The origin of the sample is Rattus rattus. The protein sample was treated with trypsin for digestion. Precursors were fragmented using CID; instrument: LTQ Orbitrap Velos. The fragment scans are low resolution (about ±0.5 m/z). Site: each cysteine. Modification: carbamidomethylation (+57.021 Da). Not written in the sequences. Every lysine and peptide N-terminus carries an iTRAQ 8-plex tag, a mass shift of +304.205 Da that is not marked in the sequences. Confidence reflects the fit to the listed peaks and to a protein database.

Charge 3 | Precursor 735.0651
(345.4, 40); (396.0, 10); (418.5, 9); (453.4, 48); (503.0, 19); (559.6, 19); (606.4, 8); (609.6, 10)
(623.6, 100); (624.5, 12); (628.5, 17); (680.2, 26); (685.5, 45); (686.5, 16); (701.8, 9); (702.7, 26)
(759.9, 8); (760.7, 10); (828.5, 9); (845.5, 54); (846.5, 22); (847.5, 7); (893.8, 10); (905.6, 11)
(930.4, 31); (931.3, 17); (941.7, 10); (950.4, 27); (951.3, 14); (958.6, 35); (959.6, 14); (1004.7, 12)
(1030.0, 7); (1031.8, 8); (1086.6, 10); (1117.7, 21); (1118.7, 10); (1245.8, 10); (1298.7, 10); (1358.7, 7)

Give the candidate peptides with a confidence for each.
LTRDDVIQICGPADGIR 99%

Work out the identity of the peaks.
345.4 [y3] | 628.5 [y6] | 685.5 [y7] | 845.5 [y8] | 1086.6 [y10] | 1298.7 [y12] | 893.8 [y16 2+] | 418.5 [b1] | 396.0 [b4 2+] | 905.6 [b5] | 453.4 [b5 2+] | 1004.7 [b6] | 503.0 [b6 2+] | 1117.7 [b7] | 559.6 [b7 2+] | 1245.8 [b8] | 623.6 [b8 2+] | 1358.7 [b9] | 680.2 [b9 2+] | 759.9 [b10 2+] | 930.4 [b14 2+] | 958.6 [y9 or b15 2+] | 686.5 [y7 iso1] | 846.5 [y8 iso1] | 1118.7 [b7 iso1]

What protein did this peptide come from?
RCG50655 (Tfcp2, A6KCK2, Rattus norvegicus), residues 360 to 376.

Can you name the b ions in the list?
b1, b4, b5, b6, b7, b8, b9, b10 and b14.

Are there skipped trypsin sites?
Yes; the enzyme missed 1, after R3.